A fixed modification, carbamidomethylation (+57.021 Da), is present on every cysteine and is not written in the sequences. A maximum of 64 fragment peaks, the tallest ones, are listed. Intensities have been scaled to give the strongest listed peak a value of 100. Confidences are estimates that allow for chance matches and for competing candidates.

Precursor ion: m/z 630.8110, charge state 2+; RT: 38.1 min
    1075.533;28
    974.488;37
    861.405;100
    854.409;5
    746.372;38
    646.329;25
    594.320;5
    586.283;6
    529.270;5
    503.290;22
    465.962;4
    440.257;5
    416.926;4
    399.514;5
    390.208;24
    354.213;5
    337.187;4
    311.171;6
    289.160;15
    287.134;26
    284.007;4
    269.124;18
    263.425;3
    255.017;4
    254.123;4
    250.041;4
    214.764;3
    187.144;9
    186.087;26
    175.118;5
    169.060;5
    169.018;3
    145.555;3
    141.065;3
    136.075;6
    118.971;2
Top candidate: ANTLDNQ(+0.98)LTNR
How sure: tentative
Not ruled out: ANTLDN(+0.98)QLTNR (tentative)
The fragments leave the site open.
From protein: Sciellin (SCEL, O95171)
Protein positions: 110-120
Taxon: Homo sapiens
Assignments for the first candidate:
- b2-17, 169.060
- y1, 175.118
- b2, 186.087
- b3-18, 269.124
- b3, 287.134
- y2, 289.160
- y3, 390.208
- y4, 503.290
- y9-18^2+, 529.270
- y10-18^2+, 586.283
- y6, 746.372
- y7, 861.405
- y8, 974.488
- y9, 1075.533

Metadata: Biological source: Homo sapiens. Peptides were produced with trypsin as the protease. The technique used to fragment the peptides was HCD.